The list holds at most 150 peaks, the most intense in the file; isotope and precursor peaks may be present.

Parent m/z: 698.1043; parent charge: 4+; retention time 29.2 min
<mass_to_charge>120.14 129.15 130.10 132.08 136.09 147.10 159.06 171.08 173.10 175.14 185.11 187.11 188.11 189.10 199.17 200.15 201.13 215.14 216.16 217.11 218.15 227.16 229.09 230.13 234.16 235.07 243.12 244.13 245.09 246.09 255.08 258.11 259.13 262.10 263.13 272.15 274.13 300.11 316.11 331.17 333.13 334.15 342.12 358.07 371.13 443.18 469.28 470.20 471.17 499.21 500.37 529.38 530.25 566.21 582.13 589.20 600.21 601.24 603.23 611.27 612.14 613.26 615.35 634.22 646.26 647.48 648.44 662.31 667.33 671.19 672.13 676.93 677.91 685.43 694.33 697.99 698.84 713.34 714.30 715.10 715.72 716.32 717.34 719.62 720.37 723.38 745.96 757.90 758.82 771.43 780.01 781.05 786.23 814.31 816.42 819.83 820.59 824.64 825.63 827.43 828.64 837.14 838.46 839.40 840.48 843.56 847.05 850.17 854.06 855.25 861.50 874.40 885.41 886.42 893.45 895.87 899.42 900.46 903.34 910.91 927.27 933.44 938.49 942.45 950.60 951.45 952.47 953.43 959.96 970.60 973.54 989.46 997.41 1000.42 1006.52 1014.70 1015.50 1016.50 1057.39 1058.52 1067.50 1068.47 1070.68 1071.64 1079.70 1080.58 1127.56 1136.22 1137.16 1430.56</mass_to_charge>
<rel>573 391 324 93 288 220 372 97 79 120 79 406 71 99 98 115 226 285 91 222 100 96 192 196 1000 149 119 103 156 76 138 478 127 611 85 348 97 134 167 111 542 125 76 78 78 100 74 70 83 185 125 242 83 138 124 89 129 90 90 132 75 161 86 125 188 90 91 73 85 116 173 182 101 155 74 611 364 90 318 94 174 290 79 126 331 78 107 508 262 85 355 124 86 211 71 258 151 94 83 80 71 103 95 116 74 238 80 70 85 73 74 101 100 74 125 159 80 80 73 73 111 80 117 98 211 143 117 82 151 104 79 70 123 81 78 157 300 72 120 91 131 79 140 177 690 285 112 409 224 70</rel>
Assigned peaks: 147.10 y1 +K, 331.17 y3 +LA, 589.20 y5 +EE, 903.34 y7 +WK, 1000.42 y8 +P, 1057.39 y9 +G, 667.33 y11^2 +FE, 1430.56 y12 +P, 780.01 y13^2 +K, 893.45 y15^2 +NI, 950.60 y16^2 +N, 1015.50 y17^2 +E, 1079.70 y18^2 +E, 1136.22 y19^2 +I, 757.90 y19^3, 262.10 b2 +NF, 333.13 b3 +A, 129.15 y1-H2O, 200.15 y2-H2O, 201.13 y2-NH3, 827.43 y14-H2O^2, 245.09 b2-NH3, 316.11 b3-NH3, 234.16 a2, 120.14 F immonium, 159.06 W immonium, 1058.52 y9 13C
Best match: NFAWIEENNIKPFEGPWKEELAK (0.99)
Mods: none; Formula: C131H189N31O37; Precursor error: +0.7 ppm; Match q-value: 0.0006; Protein match: Cytokine-like nuclear factor N-PAC (Ndf, Q8T079); Stretches of unproven order: N1-F2, N9-I10, F13-E14, W17-K18, L21-A22

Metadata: Organisms in this study: Drosophila melanogaster and Homo sapiens. The digesting enzyme was trypsin. The instrument in this experiment was Orbitrap Fusion. Low-resolution MS/MS; allow 0.5 m/z on fragment masses.